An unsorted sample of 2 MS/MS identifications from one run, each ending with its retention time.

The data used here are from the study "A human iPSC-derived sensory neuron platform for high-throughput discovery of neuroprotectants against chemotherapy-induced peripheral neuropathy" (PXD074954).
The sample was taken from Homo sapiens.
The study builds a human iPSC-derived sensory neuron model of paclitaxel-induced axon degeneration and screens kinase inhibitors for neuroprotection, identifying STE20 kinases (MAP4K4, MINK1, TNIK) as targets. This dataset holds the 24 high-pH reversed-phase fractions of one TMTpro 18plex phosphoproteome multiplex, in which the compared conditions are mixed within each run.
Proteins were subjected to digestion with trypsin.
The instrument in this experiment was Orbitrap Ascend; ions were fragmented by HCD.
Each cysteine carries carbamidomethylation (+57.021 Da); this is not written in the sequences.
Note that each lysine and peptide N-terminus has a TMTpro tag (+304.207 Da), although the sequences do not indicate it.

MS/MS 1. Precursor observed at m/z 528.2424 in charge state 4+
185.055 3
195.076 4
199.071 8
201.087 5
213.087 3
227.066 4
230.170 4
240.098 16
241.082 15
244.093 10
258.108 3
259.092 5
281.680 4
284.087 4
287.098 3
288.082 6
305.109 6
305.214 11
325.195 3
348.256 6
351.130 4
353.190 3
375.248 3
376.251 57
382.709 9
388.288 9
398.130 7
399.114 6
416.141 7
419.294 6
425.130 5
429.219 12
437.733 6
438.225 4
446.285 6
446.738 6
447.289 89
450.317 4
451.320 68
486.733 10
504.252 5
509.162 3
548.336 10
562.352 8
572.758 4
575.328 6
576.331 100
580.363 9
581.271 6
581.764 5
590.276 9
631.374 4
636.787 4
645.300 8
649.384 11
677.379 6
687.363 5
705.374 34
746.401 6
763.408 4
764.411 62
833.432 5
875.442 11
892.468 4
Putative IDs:
1) AAEEQGDDQDS(ph)EK (prob. 99%)
Assignments: y1 at 451.320, y2 at 580.363, b1 at 376.251, b2 at 447.289, b3 at 576.331, b4 at 705.374, b5 at 833.432, y2-H2O at 562.352, y2-H2O++ at 281.680, y3-H3PO4 at 649.384, y3-H3PO4++ at 325.195, y4-H3PO4 at 764.411, y4-H3PO4++ at 382.709, y5-H3PO4 at 892.468, y5-H3PO4++ at 446.738, y6-H3PO4++ at 504.252, y8-H3PO4++ at 590.276, b4-H2O at 687.363, a1 at 348.256, a2 at 419.294, a3 at 548.336, a4 at 677.379, int. AE at 201.087, int. EQ-H2O at 240.098, int. EE-H2O at 241.082, int. DQ at 244.093, int. EQ at 258.108, int. EE at 259.092, int. GDD at 288.082, int. QGDD at 416.141, whole tag at 305.214
RT: 29.3 min

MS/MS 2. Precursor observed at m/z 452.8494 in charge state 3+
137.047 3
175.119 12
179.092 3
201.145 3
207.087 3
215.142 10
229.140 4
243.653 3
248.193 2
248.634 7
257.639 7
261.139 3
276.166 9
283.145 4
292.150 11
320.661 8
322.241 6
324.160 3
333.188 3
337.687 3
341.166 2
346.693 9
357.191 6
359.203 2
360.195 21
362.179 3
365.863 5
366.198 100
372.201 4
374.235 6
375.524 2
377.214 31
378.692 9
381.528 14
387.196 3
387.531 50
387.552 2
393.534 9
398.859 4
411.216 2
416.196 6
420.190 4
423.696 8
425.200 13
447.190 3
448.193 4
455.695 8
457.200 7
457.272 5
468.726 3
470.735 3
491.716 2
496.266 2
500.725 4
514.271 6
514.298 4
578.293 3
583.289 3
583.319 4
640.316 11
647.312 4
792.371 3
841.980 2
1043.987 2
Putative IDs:
1) S(ph)M(ox)GS(ph)HTTR (prob. 99%)
Assignments: y1 at 175.119, y2 at 276.166, y3 at 377.214, y4 at 514.271, y4++ at 257.639, y3-H2O at 359.203, y4-H2O at 496.266, y4-H2O++ at 248.634, y5-H3PO4 at 583.289, y5-H3PO4++ at 292.150, y6-H3PO4 at 640.316, y6-H3PO4++ at 320.661, b3-H3PO4 at 578.293, precursor-H3PO4+++ at 420.190
RT: 17.2 min